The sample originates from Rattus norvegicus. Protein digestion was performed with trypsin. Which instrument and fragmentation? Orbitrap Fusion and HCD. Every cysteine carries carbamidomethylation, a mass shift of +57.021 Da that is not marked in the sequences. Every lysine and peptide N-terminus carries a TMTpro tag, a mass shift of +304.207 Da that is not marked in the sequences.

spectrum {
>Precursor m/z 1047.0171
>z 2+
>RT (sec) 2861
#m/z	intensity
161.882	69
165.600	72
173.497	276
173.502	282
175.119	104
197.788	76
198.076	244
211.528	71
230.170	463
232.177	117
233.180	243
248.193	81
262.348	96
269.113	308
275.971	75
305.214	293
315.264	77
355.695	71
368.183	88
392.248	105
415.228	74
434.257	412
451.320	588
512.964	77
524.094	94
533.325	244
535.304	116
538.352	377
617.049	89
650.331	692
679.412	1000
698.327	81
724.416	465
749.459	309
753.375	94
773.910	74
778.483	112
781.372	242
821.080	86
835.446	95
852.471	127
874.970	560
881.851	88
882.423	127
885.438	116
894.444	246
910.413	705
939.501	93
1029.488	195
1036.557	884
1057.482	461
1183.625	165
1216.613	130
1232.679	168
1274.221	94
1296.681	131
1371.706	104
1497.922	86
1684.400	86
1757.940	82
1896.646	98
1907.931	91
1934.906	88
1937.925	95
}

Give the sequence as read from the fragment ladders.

Precursor: m/z 1047.0171; charge: 2+; neutral mass: 2092.020 Da.

y series, read from the C-terminus, beginning at water plus a proton (19.018):
y1 451.320: +432.302 = K(+304.21)
y2 538.352: +87.032 = S
y? 724.416: +186.064 = a gap that could be W, or A + D, or E + G
y? 852.471: +128.055 = Q
y? 939.501: +87.030 = S
y? 1036.557: +97.056 = P
y? 1183.625: +147.068 = F
From the last y ion to the intact peptide (MH+): 909.40 = a gap of unknown composition

The b series goes from the N-terminus, and its starting value is a proton (1.007):
b1 434.257: +433.250 = E with the terminal +304.21
b2 535.304: +101.047 = T
b3 650.331: +115.027 = D
b4 781.372: +131.041 = M
b5 910.413: +129.041 = E
b6 1057.482: +147.069 = F

That gives ETDMEFPSQ{186.064}SK; these steps do not settle the rest.

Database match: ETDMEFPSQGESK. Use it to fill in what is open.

GE accounts for the 186.064 gap (calc. 186.064).
Total: 2092.028 Da calculated, 2092.020 Da from the precursor.

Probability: 99%
Peak identities: 305.214 whole tag | 434.257 b1 | 451.320 y1 | 535.304 b2 | 538.352 y2 | 650.331 b3 | 724.416 y4 | 753.375 a4 | 781.372 b4 | 835.446 y5-NH3 | 852.471 y5 | 882.423 a5 | 910.413 b5 | 939.501 y6 | 1029.488 a6 | 1036.557 y7 | 1057.482 b6 | 1183.625 y8